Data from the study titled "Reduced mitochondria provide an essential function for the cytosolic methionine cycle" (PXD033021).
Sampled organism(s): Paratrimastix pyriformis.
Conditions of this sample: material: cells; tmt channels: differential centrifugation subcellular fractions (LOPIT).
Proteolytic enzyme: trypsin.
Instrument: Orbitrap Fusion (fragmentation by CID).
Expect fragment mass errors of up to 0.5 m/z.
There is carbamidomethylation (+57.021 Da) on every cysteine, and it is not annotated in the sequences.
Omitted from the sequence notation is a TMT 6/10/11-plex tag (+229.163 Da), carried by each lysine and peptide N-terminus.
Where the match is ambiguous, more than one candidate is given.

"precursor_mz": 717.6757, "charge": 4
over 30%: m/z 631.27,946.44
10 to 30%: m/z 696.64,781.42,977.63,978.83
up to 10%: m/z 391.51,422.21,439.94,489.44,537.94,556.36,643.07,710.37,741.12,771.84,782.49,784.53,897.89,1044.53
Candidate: AALAPGAPVPPESPVPKPEEVK - good
Molecular formula: C124[13C]12H222N27[15N]3O36; Theoretical neutral mass: 2866.6777 Da; Mass error: -1.4 ppm; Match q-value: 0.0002; Taxon: Paratrimastix pyriformis
Marked peaks: 439.94: b8++, 489.44: b9++, 556.36: b4+, 631.27: y13+++, 696.64: y15+++, 710.37: b6+, 741.12: y9++, 781.42: b7+, 782.49: b7+ iso1, 897.89: y12++, 946.44: y13++, 977.63: b9+, 978.83: b9+ iso1, 1044.53: y15++